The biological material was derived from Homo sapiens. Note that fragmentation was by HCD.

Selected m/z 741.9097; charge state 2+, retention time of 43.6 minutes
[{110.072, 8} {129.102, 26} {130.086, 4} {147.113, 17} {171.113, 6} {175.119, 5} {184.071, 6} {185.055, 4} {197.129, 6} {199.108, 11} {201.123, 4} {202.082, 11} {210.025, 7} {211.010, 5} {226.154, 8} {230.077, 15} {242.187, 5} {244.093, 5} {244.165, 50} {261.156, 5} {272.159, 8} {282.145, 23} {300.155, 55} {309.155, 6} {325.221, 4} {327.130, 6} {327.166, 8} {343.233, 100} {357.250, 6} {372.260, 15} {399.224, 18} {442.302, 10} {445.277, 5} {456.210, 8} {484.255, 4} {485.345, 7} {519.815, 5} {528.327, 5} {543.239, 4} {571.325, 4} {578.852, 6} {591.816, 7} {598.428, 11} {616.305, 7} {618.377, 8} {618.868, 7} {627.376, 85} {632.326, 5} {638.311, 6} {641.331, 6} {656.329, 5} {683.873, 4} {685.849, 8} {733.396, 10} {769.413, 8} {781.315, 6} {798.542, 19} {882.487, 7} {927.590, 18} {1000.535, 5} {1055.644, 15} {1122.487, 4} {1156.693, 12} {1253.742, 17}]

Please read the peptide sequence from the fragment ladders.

The precursor at m/z 741.9097 with charge 2+ has a neutral mass of 1481.805 Da.

Reading from the C-terminal end, the y series starts at water plus a proton (19.018):
y1 147.113: +128.095 = K
y2 244.165: +97.052 = P
y3 372.260: +128.095 = K
y4 485.345: +113.085 = L/I
y5 598.428: +113.083 = L/I
y7 798.542: +200.114 = a gap, perhaps L/I + S, or T + V
y8 927.590: +129.048 = E
y9 1055.644: +128.054 = Q
y10 1156.693: +101.049 = T
y11 1253.742: +97.049 = P
From the final y ion to the full peptide (MH+): 229.07 = a gap, perhaps D + N

b ladder, starting at 1.007 for a proton, read from the N-terminus:
b2 230.077: +229.070 = a gap, perhaps D + N
b3 327.130: +97.053 = P

What the steps support is [gap 229.070]PTQE[gap 200.114]LLKPK; they leave the rest open. Read L as L or I.

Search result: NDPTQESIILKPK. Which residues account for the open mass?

ND accounts for the 229.070 gap (calc. 229.070).
SI accounts for the 200.114 gap (calc. 200.116).
Calculated mass 1481.809 Da; observed 1481.805 Da.

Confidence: very strong
Peak annotations:
* 147.11 = y1
* 244.17 = y2
* 372.26 = y3
* 485.35 = y4
* 598.43 = y5
* 798.54 = y7
* 927.59 = y8
* 1055.64 = y9
* 528.33 = y9++
* 1156.69 = y10
* 578.85 = y10++
* 1253.74 = y11
* 627.38 = y11++
* 230.08 = b2
* 327.13 = b3
* 129.10 = y1-H2O
* 130.09 = y1-NH3
* 226.15 = y2-H2O
* 519.82 = y9-NH3++
* 618.38 = y11-H2O++
* 618.87 = y11-NH3++
* 202.08 = a2
* 733.40 = p-NH3++
* 171.11 = int. PT-CO
* 199.11 = int. PT
* 201.12 = int. SI
* 242.19 = int. LK
* 309.16 = int. PTQ-H2O
* 327.17 = int. PTQ
* 456.21 = int. PTQE
* 543.24 = int. PTQES
* 656.33 = int. PTQESI